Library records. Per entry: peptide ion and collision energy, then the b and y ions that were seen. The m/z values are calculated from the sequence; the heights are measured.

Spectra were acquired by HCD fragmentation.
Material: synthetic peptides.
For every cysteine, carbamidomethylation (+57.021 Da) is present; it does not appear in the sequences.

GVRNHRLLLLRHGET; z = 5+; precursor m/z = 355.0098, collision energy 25
120.066 = 47 [y1]; 157.097 = 3 [b2]; 214.124 = 1 [b4²⁺]; 240.805 = 5 [b6³⁺]; 278.500 = 3 [b7³⁺];
282.654 = 3 [b5²⁺]; 313.198 = 5 [b3]; 316.195 = 4 [b8³⁺]; 353.889 = 2 [b9³⁺]; 360.704 = 5 [b6²⁺];
403.247 = 10 [y10³⁺]; 413.233 = 3 [y7²⁺]; 417.246 = 6 [b7²⁺]; 427.241 = 8 [b4]; 443.618 = 54 [b11³⁺];
448.933 = 4 [y11³⁺]; 473.788 = 25 [b8²⁺]; 489.304 = 44 [b12³⁺]; 508.311 = 100 [b13³⁺]; 530.330 = 20 [b9²⁺];
586.872 = 7 [b10²⁺]; 664.923 = 10 [b11²⁺]

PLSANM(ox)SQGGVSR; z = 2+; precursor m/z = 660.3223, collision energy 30
175.119 = 16 [y1]; 211.144 = 65 [b2]; 262.151 = 18 [y2]; 298.176 = 37 [b3]; 369.213 = 15 [b4];
418.241 = 6 [y4]; 475.262 = 32 [y5]; 476.219 = 9 [y9²⁺]; 483.256 = 5 [b5]; 555.254 = 19 [y11²⁺];
603.321 = 17 [y6]; 611.796 = 17 [y12²⁺]; 630.292 = 5 [b6]; 690.353 = 45 [y7]; 837.388 = 24 [y8];
951.431 = 38 [y9]; 1022.468 = 26 [y10]; 1058.494 = 6 [b11]; 1109.500 = 100 [y11]; 1222.584 = 12 [y12]

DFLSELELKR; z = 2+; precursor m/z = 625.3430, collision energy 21
175.119 = 23 [y1]; 263.103 = 62 [b2]; 303.214 = 12 [y2]; 376.187 = 37 [b3]; 416.298 = 16 [y3];
437.753 = 28 [y7²⁺]; 463.219 = 16 [b4]; 494.295 = 86 [y8²⁺]; 545.341 = 25 [y4]; 567.830 = 72 [y9²⁺];
592.261 = 6 [b5]; 658.425 = 44 [y5]; 705.345 = 11 [b6]; 787.467 = 27 [y6]; 834.388 = 13 [b7];
874.499 = 100 [y7]; 947.472 = 5 [b8]; 987.583 = 30 [y8]

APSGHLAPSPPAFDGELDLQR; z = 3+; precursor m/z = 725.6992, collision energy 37
169.097 = 43 [b2]; 175.119 = 80 [y1]; 256.129 = 7 [b3]; 266.148 = 26 [y4²⁺]; 282.150 = 6 [b6²⁺];
303.178 = 16 [y2]; 317.669 = 5 [b7²⁺]; 366.195 = 11 [b8²⁺]; 409.711 = 7 [b9²⁺]; 416.262 = 65 [y3];
450.210 = 18 [b5]; 458.238 = 21 [b10²⁺]; 506.764 = 8 [b11²⁺]; 531.289 = 35 [y4]; 563.294 = 76 [b6];
630.815 = 12 [y11²⁺]; 634.331 = 86 [b7]; 644.373 = 46 [y5]; 679.341 = 48 [y12²⁺]; 731.383 = 14 [b8];
773.415 = 14 [y6]; 818.416 = 62 [b9]; 830.437 = 100 [y7]; 945.464 = 62 [y8]; 1083.558 = 14 [b12];
1092.532 = 37 [y9]; 1163.569 = 22 [y10]; 1260.622 = 42 [y11]

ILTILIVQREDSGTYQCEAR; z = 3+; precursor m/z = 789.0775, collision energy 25
175.119 = 4 [y1]; 227.175 = 26 [b2]; 246.156 = 5 [y2]; 328.223 = 22 [b3]; 413.679 = 4 [y6²⁺];
441.307 = 13 [b4]; 535.229 = 6 [y4]; 554.391 = 12 [b5]; 647.890 = 4 [b11²⁺]; 663.288 = 5 [y5];
800.344 = 16 [y13²⁺]; 826.351 = 5 [y6]; 849.879 = 44 [y14²⁺]; 906.421 = 51 [y15²⁺]; 962.963 = 83 [y16²⁺];
1019.505 = 25 [y17²⁺]; 1070.029 = 100 [y18²⁺]; 1126.571 = 13 [y19²⁺]; 1186.479 = 6 [y10]

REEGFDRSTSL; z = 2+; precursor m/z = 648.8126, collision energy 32
132.102 = 12 [y1]; 219.134 = 36 [y2]; 286.151 = 18 [b2]; 320.182 = 4 [y3]; 415.194 = 39 [b3];
445.709 = 50 [b7²⁺]; 472.215 = 11 [b4]; 489.225 = 15 [b8²⁺]; 539.749 = 10 [b9²⁺]; 563.315 = 97 [y5];
570.762 = 6 [y10²⁺]; 583.265 = 35 [b10²⁺]; 619.283 = 44 [b5]; 734.310 = 100 [b6]; 882.432 = 49 [y8];
1011.474 = 36 [y9]; 1140.517 = 34 [y10]

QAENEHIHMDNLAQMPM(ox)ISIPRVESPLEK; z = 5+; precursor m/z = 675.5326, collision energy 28
147.113 = 14 [y1]; 200.103 = 9 [b2]; 276.155 = 8 [y2]; 486.292 = 4 [y4]; 527.798 = 3 [y9²⁺];
537.964 = 68 [y14³⁺]; 573.324 = 5 [y5]; 581.644 = 3 [y15³⁺]; 584.340 = 3 [y10²⁺]; 624.330 = 2 [y16³⁺];
627.856 = 17 [y11²⁺]; 660.275 = 41 [b11²⁺]; 684.398 = 17 [y12²⁺]; 702.367 = 3 [y6]; 709.290 = 14 [b6];
716.817 = 33 [b12²⁺]; 752.336 = 30 [b13²⁺]; 757.916 = 13 [y13²⁺]; 806.442 = 100 [y14²⁺]; 816.365 = 23 [b14²⁺];
871.963 = 11 [y15²⁺]; 935.992 = 4 [y16²⁺]; 1054.589 = 8 [y9]; 1367.789 = 3 [y12]